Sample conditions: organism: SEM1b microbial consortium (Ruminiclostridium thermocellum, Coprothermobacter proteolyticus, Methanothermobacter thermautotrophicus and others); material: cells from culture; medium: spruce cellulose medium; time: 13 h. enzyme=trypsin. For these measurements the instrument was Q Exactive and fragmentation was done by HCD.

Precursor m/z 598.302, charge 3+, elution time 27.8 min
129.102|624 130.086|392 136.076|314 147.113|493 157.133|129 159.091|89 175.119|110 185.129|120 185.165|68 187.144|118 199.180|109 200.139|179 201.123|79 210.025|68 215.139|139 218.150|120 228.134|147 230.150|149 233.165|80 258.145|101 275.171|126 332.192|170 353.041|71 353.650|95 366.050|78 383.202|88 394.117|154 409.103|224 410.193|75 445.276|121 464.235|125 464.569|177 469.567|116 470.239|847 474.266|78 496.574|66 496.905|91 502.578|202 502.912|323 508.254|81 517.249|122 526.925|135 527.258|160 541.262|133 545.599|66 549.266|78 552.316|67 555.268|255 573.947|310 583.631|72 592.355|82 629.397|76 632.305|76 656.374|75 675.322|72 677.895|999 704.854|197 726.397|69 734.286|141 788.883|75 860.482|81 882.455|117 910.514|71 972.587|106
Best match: ALSNPERPFVAILGGAK + an iron(III) ion in place of three protons (+52.911 Da) (site open) - 0.90
Protein match: Phosphoglycerate kinase (pgk, A3DBQ0)
Taxon: Acetivibrio thermocellus
Measured neutral mass: 1791.884 Da
Matched peaks:
- y1-H2O, 129.102
- y1-NH3, 130.086
- y1, 147.113
- a2, 157.133
- b2, 185.129
- y2-H2O, 200.139
- y2-NH3, 201.123
- y2, 218.150
- y3-NH3, 258.145
- y3, 275.171
- y4, 332.192
- y5, 445.276
- y7, 629.397
- y10, 972.587